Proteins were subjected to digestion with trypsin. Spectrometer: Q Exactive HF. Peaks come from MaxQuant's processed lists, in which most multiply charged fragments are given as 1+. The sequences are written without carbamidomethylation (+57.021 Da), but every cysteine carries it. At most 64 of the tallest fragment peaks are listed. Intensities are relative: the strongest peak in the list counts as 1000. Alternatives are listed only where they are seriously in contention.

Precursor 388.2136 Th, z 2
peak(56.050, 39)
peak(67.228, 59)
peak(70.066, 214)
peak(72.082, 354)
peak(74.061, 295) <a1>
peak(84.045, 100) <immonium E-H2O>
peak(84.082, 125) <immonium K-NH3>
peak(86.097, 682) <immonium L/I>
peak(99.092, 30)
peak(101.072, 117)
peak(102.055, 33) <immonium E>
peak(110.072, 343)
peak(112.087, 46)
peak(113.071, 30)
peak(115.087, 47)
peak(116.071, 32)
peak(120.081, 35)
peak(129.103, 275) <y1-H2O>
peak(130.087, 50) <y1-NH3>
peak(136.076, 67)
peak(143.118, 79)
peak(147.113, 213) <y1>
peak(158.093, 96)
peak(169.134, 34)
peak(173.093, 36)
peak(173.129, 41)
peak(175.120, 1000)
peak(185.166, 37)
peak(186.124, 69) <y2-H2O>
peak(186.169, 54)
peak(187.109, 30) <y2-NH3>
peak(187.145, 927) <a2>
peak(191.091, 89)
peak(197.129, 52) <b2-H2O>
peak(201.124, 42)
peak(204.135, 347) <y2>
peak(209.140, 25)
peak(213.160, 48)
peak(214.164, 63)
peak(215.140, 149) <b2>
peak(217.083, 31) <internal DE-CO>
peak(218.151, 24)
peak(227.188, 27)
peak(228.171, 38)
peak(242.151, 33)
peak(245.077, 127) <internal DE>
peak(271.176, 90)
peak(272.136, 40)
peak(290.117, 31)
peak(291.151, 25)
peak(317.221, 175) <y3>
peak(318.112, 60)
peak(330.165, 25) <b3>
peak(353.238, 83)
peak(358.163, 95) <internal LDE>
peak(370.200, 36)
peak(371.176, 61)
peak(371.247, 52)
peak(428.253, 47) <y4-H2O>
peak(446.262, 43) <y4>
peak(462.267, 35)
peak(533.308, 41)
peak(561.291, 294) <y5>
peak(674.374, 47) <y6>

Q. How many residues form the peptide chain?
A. It has 7 residues.

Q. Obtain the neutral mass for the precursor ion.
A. With 1.00728 as the proton mass, (m/z − 1.00728) × 2 = 774.413 Da.

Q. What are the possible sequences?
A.
#1 TLDEIGK, probability 99%

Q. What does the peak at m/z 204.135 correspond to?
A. m/z 204.135: y2, the last 2 residues (GK), charge 1+.